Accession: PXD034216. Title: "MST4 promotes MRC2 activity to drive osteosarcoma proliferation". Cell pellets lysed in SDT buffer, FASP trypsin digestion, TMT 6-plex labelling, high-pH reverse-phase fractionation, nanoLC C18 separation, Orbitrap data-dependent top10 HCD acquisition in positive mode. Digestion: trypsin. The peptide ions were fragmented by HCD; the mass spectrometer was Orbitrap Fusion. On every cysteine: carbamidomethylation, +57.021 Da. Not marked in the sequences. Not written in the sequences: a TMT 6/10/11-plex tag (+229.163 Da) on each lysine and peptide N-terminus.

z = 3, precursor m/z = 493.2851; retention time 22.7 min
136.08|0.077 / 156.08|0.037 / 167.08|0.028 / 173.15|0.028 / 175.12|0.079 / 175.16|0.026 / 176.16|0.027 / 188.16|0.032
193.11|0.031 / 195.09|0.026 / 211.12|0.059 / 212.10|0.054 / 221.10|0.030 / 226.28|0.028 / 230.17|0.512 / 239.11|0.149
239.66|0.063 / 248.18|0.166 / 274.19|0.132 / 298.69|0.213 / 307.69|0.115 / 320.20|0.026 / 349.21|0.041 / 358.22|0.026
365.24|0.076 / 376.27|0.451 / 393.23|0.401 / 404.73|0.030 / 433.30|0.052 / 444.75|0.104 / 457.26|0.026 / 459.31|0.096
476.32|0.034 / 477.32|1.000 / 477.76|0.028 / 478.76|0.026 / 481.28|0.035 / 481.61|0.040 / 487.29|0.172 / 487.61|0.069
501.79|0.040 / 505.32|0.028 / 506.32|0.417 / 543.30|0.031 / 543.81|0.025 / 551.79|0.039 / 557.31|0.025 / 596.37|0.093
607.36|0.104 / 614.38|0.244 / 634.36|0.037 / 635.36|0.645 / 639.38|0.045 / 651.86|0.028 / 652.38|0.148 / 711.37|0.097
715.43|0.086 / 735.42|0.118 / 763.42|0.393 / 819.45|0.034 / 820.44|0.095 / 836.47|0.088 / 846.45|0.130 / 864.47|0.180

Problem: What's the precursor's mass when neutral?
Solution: 1476.833 Da = 3 × (m/z − 1.00728).

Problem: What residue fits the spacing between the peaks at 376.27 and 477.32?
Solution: Gap of 101.05 observed, consistent with residue mass 101.05 for threonine (T).

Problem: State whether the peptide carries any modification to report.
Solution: No modification to report.

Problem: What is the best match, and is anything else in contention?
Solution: YIEQTHTK, probability 99%

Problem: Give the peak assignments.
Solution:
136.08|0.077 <Imm-Y> / 156.08|0.037 <none> / 167.08|0.028 <none> / 173.15|0.028 <none> / 175.12|0.079 <none> / 175.16|0.026 <none> / 176.16|0.027 <none> / 188.16|0.032 <none>
193.11|0.031 <none> / 195.09|0.026 <none> / 211.12|0.059 <int(TH-CO)> / 212.10|0.054 <none> / 221.10|0.030 <int(TH-H2O)> / 226.28|0.028 <none> / 230.17|0.512 <cleaved tag> / 239.11|0.149 <int(TH)>
239.66|0.063 <none> / 248.18|0.166 <none> / 274.19|0.132 <none> / 298.69|0.213 <y3-H2O²⁺> / 307.69|0.115 <y3²⁺> / 320.20|0.026 <none> / 349.21|0.041 <y4-H2O²⁺> / 358.22|0.026 <y4²⁺>
365.24|0.076 <a1> / 376.27|0.451 <y1> / 393.23|0.401 <b1> / 404.73|0.030 <none> / 433.30|0.052 <none> / 444.75|0.104 <none> / 457.26|0.026 <none> / 459.31|0.096 <y2-H2O>
476.32|0.034 <none> / 477.32|1.000 <y2> / 477.76|0.028 <y6-H2O²⁺> / 478.76|0.026 <none> / 481.28|0.035 <none> / 481.61|0.040 <none> / 487.29|0.172 <none> / 487.61|0.069 <p-NH3³⁺>
501.79|0.040 <none> / 505.32|0.028 <none> / 506.32|0.417 <b2> / 543.30|0.031 <none> / 543.81|0.025 <none> / 551.79|0.039 <b7²⁺> / 557.31|0.025 <none> / 596.37|0.093 <y3-H2O>
607.36|0.104 <a3> / 614.38|0.244 <y3> / 634.36|0.037 <none> / 635.36|0.645 <b3> / 639.38|0.045 <none> / 651.86|0.028 <none> / 652.38|0.148 <none> / 711.37|0.097 <none>
715.43|0.086 <y4> / 735.42|0.118 <a4> / 763.42|0.393 <b4> / 819.45|0.034 <none> / 820.44|0.095 <none> / 836.47|0.088 <a5> / 846.45|0.130 <b5-H2O> / 864.47|0.180 <b5>

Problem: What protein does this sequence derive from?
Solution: DNA endonuclease RBBP8 (RBBP8, Q99708), residues 186 to 193.